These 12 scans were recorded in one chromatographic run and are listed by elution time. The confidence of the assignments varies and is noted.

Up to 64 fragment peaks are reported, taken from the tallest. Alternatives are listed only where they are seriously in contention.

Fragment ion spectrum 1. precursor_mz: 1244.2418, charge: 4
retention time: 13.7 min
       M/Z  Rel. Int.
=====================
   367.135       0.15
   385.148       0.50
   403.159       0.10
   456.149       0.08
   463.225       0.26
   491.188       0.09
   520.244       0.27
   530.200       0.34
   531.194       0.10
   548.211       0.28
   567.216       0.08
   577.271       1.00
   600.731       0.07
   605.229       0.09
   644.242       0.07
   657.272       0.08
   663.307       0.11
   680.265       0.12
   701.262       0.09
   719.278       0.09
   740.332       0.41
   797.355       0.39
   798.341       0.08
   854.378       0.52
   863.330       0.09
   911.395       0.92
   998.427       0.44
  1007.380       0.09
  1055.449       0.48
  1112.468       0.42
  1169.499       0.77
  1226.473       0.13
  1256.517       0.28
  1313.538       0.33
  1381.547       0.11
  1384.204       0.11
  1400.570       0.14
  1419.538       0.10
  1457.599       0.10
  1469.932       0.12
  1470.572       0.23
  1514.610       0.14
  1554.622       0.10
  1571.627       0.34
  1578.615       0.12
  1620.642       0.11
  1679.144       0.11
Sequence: unassigned

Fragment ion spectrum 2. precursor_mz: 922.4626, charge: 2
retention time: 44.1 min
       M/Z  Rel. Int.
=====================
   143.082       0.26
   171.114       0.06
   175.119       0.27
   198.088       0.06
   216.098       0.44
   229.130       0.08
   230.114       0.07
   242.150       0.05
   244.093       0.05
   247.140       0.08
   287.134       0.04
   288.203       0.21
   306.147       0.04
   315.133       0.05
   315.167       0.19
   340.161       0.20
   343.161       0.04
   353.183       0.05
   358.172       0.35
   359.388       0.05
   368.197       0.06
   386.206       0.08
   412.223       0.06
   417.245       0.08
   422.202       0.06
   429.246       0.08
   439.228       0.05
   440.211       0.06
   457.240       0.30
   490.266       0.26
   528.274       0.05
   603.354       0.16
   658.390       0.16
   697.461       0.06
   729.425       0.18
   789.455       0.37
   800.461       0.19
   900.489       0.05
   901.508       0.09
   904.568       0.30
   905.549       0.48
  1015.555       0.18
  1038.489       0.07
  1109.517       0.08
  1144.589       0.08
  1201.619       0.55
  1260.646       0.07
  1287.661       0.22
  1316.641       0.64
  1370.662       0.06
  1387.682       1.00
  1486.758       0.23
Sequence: unknown

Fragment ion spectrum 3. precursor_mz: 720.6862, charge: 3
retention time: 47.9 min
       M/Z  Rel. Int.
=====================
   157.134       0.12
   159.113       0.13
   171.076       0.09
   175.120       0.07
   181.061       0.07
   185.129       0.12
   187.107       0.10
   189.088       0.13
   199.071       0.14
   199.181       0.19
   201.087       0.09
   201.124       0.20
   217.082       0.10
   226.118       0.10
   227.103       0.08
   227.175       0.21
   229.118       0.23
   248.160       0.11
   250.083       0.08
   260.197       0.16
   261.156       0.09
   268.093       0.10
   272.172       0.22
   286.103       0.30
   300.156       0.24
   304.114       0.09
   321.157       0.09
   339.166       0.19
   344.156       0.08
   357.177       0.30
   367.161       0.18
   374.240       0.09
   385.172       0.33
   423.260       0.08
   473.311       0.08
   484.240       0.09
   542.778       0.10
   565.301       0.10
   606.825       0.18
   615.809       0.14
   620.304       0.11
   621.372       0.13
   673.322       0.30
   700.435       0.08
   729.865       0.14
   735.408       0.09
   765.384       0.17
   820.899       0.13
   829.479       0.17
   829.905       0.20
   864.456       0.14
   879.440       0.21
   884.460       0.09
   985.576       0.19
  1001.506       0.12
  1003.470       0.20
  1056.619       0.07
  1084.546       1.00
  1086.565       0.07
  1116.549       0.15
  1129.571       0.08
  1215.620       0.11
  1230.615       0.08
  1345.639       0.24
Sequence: unidentified

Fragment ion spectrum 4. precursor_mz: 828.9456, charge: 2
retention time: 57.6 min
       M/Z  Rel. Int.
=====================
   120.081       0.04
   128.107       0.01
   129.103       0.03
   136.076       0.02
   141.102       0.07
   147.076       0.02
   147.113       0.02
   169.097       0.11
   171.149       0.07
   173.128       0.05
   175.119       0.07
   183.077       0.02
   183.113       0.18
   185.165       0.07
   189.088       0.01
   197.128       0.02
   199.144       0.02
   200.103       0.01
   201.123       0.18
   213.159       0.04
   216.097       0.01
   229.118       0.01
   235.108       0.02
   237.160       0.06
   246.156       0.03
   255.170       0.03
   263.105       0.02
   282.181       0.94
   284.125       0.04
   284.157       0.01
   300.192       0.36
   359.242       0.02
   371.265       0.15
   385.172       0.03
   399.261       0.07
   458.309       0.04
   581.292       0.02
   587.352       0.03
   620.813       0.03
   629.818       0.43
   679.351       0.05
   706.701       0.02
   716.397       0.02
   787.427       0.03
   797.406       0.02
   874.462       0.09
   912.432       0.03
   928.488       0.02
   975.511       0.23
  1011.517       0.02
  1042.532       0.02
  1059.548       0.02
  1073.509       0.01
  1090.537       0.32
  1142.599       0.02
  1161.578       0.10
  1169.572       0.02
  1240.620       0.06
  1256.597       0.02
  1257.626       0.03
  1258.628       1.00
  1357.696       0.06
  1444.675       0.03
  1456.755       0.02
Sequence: none found

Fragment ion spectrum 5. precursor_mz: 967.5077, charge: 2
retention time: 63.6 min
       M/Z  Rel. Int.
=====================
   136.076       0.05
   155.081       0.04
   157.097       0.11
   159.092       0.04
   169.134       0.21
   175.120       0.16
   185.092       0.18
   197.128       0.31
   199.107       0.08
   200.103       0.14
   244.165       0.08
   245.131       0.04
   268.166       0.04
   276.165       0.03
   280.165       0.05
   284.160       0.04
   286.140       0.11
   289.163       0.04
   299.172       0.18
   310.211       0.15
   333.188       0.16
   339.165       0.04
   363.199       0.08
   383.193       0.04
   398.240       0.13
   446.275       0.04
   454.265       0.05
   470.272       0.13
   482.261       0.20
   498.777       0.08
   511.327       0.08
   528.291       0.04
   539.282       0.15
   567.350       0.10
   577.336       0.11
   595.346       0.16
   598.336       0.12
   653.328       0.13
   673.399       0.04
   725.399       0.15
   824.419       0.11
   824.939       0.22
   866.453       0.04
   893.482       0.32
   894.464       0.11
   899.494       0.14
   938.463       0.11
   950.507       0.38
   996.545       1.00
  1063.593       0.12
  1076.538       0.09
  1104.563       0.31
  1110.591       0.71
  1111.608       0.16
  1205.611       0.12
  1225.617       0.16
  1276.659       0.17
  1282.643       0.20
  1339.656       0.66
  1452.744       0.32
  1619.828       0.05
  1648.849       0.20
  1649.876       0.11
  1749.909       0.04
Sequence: unknown

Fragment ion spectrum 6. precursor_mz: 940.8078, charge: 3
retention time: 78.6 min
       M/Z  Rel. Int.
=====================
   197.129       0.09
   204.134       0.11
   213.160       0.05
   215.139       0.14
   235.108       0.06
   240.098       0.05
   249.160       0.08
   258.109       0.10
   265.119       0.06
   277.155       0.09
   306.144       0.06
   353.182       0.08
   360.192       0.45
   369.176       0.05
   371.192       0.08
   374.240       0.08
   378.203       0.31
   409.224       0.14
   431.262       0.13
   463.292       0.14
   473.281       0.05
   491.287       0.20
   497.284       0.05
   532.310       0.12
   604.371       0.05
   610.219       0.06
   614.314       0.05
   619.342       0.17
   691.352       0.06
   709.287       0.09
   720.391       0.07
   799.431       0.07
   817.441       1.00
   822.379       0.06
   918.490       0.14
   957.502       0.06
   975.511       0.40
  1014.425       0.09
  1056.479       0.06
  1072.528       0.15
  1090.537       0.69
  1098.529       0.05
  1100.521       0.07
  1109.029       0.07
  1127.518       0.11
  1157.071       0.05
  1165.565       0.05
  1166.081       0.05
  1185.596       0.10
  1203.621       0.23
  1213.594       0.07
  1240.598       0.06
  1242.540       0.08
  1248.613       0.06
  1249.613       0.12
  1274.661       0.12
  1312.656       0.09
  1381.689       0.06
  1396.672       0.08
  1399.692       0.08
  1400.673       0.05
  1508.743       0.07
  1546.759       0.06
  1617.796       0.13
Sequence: not identified

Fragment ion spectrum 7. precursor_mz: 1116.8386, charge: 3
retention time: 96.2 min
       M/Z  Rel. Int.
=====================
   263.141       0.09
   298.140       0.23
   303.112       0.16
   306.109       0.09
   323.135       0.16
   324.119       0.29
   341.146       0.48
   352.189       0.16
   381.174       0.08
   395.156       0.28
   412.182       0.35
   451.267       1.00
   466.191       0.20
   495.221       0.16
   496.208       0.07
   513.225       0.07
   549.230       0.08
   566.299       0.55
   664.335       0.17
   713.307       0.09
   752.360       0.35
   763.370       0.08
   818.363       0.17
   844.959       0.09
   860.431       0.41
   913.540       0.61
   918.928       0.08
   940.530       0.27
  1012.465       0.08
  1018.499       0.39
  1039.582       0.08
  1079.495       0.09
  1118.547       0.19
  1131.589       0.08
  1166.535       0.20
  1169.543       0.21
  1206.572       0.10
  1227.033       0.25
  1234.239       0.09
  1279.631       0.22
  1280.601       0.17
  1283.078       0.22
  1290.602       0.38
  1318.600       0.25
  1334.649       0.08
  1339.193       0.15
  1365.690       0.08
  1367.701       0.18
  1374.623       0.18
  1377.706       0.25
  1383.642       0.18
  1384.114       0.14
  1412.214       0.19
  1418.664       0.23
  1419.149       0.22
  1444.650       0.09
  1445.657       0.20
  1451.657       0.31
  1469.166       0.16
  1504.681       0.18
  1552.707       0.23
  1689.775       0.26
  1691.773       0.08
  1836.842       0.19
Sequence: no reliable match

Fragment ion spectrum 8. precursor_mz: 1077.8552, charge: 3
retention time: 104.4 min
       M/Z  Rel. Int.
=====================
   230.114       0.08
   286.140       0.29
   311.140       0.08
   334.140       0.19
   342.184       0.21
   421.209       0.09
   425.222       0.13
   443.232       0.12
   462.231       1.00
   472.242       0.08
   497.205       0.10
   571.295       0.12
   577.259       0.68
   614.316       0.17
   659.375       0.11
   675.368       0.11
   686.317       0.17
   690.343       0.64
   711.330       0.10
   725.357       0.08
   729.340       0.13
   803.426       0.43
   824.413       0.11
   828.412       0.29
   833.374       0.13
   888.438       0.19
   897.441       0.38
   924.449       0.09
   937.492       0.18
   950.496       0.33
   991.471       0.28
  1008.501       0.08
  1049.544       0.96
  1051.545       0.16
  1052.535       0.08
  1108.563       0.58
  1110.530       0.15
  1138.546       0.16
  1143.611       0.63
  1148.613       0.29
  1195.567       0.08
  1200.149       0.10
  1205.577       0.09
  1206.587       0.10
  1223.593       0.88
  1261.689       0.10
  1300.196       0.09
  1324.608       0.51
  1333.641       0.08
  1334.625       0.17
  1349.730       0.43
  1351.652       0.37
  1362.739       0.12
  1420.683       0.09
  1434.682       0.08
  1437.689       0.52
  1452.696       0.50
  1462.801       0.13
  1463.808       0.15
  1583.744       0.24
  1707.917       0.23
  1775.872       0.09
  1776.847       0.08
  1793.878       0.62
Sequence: unidentified

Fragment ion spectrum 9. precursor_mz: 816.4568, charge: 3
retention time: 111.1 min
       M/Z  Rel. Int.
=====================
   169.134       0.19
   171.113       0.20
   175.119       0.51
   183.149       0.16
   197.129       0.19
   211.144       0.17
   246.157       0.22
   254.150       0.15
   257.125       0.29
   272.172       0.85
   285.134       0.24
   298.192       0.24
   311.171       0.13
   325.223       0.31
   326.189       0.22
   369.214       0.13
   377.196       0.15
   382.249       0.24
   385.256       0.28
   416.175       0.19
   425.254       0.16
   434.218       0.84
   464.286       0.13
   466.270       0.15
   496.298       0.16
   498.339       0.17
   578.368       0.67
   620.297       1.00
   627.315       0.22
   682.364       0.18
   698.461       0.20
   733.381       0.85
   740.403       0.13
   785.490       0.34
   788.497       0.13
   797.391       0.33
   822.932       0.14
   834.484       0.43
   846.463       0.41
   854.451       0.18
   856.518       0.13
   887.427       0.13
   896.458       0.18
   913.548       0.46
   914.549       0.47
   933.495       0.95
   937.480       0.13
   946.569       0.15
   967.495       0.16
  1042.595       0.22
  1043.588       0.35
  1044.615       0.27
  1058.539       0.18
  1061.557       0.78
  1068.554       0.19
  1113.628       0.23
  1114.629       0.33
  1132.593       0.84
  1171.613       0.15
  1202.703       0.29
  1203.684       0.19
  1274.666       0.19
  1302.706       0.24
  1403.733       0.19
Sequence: none found
Several fragments fit a peptide of similar m/z: FHMPFVQLGLC(+57.02)AEGASSLLIPR, charge 3, m/z 815.09; its peaks: y1 175.12, y2 272.17, b2 285.13, y3 385.26, b3 416.18, y4 498.34, y7 785.49, b7 887.43, y9 913.55, y10 1042.60, y11 1113.63

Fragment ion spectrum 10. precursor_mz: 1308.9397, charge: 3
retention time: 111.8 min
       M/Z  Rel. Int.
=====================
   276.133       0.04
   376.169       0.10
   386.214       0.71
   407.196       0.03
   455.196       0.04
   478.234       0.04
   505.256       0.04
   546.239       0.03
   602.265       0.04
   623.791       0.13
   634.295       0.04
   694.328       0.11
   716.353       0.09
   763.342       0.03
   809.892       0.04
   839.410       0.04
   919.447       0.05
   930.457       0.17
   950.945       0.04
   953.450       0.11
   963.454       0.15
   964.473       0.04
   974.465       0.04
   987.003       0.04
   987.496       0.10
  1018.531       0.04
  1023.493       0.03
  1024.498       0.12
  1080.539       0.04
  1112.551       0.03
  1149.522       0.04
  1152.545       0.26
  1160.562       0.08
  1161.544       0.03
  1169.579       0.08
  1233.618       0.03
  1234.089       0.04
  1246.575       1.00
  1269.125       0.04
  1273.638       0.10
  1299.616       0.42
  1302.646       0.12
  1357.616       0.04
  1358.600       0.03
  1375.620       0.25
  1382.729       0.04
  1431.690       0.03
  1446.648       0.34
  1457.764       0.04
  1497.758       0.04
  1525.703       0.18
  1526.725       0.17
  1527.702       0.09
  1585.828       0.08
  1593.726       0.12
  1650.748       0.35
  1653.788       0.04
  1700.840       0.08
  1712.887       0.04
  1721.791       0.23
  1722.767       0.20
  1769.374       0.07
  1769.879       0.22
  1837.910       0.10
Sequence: unidentified

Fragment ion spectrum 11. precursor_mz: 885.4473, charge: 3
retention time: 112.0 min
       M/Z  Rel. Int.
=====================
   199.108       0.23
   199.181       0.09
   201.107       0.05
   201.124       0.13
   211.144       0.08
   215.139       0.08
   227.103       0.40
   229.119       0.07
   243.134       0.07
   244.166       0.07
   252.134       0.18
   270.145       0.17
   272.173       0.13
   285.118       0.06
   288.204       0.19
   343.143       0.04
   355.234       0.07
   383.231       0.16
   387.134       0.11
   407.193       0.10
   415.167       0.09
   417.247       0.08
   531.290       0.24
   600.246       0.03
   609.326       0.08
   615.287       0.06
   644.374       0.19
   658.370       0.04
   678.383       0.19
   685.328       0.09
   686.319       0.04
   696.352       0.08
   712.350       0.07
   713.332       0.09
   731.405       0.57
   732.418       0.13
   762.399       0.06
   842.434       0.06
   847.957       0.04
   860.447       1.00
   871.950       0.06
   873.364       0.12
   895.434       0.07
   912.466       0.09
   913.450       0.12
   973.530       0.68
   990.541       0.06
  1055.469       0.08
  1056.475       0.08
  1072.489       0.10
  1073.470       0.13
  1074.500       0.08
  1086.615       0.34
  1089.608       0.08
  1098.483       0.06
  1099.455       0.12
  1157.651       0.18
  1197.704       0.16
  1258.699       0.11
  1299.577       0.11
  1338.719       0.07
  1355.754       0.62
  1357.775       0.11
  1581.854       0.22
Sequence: no confident match

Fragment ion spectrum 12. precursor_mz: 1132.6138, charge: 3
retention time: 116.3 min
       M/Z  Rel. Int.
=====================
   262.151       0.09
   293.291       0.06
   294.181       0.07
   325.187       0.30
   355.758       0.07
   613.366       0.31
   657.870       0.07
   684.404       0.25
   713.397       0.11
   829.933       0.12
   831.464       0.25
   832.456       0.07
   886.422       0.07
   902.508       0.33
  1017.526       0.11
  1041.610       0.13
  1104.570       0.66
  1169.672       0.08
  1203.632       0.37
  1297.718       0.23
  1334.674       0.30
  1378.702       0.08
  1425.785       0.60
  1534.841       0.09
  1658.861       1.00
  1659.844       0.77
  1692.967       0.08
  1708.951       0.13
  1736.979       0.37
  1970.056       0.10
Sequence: LLTPLREAFQQQPTLPNLMVSDAFAPVLER as its M+1 isotope
Match confidence: 90%
Fragment annotation:
int LPN 325.19
y5 613.37
y6 684.40
b12 2+ 713.40
y15 2+ 829.93
y7 831.46
y8 902.51
y9 1017.53
b9 1041.61
y10 1104.57
b10 1169.67
y11 1203.63
b11 1297.72
y12 1334.67
b12 1425.79
y15 1658.86
b15 1736.98
y18 1970.06

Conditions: In terms of species, the sample is from Myxococcus xanthus DK 1622. Sample conditions: strain: DK1622 derivative. Enzymatic digestion was performed using trypsin. Instrument: Q Exactive.